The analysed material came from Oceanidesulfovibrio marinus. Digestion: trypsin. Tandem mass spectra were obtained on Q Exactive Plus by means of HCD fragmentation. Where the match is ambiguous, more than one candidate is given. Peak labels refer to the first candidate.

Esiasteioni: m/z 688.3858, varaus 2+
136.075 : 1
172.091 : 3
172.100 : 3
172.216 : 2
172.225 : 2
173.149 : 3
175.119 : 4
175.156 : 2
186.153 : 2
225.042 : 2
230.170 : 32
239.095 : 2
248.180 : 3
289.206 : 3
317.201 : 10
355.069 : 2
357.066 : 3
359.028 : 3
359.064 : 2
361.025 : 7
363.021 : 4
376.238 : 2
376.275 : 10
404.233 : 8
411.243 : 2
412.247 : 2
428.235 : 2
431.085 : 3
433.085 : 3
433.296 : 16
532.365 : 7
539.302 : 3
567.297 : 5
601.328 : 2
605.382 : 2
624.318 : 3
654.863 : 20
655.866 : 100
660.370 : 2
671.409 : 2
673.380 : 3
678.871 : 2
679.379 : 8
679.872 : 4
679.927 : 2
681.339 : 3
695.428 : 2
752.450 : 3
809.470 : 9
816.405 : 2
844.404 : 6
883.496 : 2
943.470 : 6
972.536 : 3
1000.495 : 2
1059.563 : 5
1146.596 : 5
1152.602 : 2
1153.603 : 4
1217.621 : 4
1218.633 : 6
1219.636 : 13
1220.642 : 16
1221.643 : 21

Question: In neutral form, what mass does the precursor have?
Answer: The calculation (m/z − 1.00728) × 2 returns 1374.757 Da.

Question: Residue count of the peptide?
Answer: 9 residues in total.

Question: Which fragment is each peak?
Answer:
- y1, 376.275
- y2, 433.296
- y3, 532.365
- y4, 695.428
- y5, 752.450
- y6, 809.470
- y7, 972.536
- y8, 1059.563
- b1, 317.201
- b2, 404.233
- b3, 567.297
- b4, 624.318
- b5, 681.339
- b6, 844.404
- b7, 943.470
- b8, 1000.495
- a1, 289.206
- a2, 376.238
- a3, 539.302
- a6, 816.405
- precursor-H2O^2, 679.379
- precursor-NH3^2, 679.872
- imm Y, 136.075
- tag ion, 230.170

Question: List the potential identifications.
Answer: (tmt)-SSYGGYVGK(tmt)
Chance of being right: 99%